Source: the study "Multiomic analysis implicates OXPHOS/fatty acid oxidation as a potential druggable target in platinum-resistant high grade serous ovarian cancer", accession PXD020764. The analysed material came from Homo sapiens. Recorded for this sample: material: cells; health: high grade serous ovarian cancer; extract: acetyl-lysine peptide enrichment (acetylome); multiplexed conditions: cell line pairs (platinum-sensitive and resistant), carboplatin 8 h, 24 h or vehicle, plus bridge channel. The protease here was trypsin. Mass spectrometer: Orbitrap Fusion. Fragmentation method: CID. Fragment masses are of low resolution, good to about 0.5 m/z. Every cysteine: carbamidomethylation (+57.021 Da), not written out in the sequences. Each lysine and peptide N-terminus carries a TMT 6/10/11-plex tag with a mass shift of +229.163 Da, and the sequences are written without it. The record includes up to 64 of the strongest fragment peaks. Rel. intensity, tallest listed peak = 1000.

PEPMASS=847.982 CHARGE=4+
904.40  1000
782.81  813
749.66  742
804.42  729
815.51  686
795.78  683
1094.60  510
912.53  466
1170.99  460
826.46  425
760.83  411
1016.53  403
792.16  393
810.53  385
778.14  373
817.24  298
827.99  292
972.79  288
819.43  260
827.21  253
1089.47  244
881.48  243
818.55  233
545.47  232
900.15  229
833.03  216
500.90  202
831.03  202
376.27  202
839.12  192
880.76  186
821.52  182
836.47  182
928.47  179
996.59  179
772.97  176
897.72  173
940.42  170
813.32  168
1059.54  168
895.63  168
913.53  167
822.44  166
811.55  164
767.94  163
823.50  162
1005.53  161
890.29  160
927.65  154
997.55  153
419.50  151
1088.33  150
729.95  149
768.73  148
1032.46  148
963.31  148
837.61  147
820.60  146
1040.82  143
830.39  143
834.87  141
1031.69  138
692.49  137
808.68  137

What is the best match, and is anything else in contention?
VLVQVSYAIGVSHPLSISIFHYGTSQK
P(correct): 99%

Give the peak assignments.
376.27  y1+
692.49  y4+
749.66  y5+
792.16  b13++
904.40  y14++
912.53  y6+
913.53  y6+ 13C
940.42  b16++
972.79  y15++
1016.53  y16++
1040.82  b18++
1088.33  b19-H2O++
1170.99  b20++